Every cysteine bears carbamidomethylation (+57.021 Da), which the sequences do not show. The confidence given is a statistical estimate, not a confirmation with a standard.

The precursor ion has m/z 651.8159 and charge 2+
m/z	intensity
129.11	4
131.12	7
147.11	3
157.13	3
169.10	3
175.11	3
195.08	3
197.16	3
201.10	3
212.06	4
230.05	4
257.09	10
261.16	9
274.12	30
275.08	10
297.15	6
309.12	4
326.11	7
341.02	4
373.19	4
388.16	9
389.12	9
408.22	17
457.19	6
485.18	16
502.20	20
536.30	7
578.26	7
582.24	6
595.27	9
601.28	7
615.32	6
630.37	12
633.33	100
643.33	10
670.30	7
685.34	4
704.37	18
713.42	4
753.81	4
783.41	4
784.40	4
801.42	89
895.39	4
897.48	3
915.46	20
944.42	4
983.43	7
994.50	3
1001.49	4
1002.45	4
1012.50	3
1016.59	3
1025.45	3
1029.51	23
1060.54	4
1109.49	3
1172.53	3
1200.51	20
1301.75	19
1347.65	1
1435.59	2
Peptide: LCNNPAPQFGGK (prob. 99%)
Mods: only the fixed ones
Calculated mass: 1301.6187 Da
Precursor error: -1.1 ppm
Share of listed intensity explained: 65%
Bond coverage: 8 of 11
Order not shown by the fragments: P7-Q8, G10-K12
Explained peaks: 261.16 -> y3; 408.22 -> y4; 633.33 -> y6; 704.37 -> y7; 801.42 -> y8; 915.46 -> y9; 1029.51 -> y10; 595.27 -> y11^2; 274.12 -> b2; 388.16 -> b3; 502.20 -> b4; 670.30 -> b6; 895.39 -> b8; 784.40 -> y8-NH3; 1012.50 -> y10-NH3; 1172.53 -> y11-NH3; 485.18 -> b4-NH3; 582.24 -> b5-NH3; 1025.45 -> b9-NH3; 169.10 -> internal-PA; 275.08 -> internal-CN; 297.15 -> internal-APQ; 373.19 -> internal-PQF

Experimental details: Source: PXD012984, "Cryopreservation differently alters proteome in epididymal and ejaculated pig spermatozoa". Origin (species): Sus scrofa domesticus. Experimental condition: material: spermatozoa. The sample was digested using trypsin. The spectra were recorded on TripleTOF 5600.